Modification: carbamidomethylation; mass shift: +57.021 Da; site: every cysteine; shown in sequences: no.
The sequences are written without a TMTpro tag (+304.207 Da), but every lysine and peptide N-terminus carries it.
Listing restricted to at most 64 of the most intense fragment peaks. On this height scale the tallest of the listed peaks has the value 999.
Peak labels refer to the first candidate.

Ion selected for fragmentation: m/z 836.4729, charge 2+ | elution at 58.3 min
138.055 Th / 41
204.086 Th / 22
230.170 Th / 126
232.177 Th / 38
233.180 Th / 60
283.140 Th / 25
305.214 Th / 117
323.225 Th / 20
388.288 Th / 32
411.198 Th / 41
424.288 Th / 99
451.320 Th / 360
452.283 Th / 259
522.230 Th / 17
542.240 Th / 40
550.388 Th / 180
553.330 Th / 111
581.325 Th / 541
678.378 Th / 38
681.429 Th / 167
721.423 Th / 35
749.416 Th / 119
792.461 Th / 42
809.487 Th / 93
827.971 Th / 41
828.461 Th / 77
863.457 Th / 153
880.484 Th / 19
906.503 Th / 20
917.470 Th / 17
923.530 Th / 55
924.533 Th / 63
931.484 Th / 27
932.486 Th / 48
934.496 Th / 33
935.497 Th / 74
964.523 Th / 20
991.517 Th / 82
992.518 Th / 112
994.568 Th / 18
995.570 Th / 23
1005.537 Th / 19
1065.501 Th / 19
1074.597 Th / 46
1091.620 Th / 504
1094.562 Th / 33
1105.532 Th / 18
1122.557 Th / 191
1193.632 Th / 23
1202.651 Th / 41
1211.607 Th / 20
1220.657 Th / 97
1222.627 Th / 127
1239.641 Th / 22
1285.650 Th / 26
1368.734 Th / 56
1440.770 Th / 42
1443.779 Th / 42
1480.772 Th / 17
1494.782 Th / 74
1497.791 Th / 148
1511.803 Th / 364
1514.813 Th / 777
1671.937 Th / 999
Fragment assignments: 451.320 (y1 +K), 550.388 (y2 +V), 681.429 (y3 +M), 809.487 (y4 +Q), 923.530 (y5 +N), 994.568 (y6 +A), 1091.620 (y7 +P), 1220.657 (y8 +E), 452.283 (b1 +F), 581.325 (b2 +E), 678.378 (b3 +P), 749.416 (b4 +A), 863.457 (b5 +N), 991.517 (b6 +Q), 1122.557 (b7 +M), 792.461 (y4-NH3), 906.503 (y5-NH3), 1074.597 (y7-NH3), 1202.651 (y8-H2O), 1105.532 (b7-NH3), 424.288 (a1), 553.330 (a2), 721.423 (a4), 1094.562 (a7), 1671.937 (precursor), 283.140 (internal PAN), 411.198 (internal PANQ), 542.240 (internal PANQM), 305.214 (intact tag), 924.533 (y5 isotope)
First choice: FEPANQMVK (very high)
Elemental formula: C63[13C]14H124N14[15N]4O20S; Precursor error: +0.1 ppm; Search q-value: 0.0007; Cleavage: one end was not made by the enzyme; Residues the ladder does not order: none

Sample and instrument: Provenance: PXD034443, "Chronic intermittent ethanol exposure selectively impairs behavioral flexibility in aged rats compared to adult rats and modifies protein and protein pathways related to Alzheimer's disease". Species: Rattus norvegicus. Young adult (8 weeks) and aged (70 weeks) rats received ethanol or water by gavage every other day ten times, then were tested for spatial memory and behavioral flexibility. Hippocampal proteomes and phosphoproteomes were compared between ethanol- and water-treated rats within each age group using TMTpro multiplexing, with one plex per age group fractionated into many runs. Recorded for this sample: material: hippocampus; time: aged (70 weeks old at start); tmt mix: ethanol gavage and water gavage rats; fraction: 7. Proteolysis: trypsin. Spectra were acquired on Q Exactive HF.